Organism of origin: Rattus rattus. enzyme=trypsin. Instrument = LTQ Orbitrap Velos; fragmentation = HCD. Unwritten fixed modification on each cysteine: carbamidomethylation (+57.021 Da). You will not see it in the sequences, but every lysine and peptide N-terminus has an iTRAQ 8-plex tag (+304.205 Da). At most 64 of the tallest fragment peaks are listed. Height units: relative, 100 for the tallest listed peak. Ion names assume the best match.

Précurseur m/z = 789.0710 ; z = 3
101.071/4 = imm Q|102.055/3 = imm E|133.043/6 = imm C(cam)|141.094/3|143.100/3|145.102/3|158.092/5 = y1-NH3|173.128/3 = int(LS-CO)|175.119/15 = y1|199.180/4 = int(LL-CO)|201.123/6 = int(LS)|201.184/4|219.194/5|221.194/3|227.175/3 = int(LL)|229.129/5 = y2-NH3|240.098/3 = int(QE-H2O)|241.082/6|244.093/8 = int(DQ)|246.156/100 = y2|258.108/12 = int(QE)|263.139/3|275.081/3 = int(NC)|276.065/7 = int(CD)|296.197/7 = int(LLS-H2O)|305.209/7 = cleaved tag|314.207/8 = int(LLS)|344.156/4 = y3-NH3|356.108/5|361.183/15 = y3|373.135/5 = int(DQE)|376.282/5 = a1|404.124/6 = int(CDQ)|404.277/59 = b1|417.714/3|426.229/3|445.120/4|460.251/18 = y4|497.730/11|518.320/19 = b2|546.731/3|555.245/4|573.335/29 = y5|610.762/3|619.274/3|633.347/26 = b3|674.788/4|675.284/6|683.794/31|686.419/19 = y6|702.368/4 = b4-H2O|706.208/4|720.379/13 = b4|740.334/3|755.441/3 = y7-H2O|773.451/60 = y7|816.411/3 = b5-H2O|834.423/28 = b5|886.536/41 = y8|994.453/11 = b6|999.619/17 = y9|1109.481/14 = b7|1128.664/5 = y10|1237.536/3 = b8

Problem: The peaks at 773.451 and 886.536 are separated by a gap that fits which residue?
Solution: It works out to 113.085, which fits leucine or isoleucine (L/I) (residue mass 113.084).

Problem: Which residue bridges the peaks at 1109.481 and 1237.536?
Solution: A difference of 128.055 is observed; it matches glutamine (Q), residue mass 128.059.

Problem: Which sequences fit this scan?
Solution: VNDSNCDQELLSLLVDAR
Probability correct: 99%

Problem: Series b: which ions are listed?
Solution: b1, b2, b3, b4, b5, b6, b7 and b8.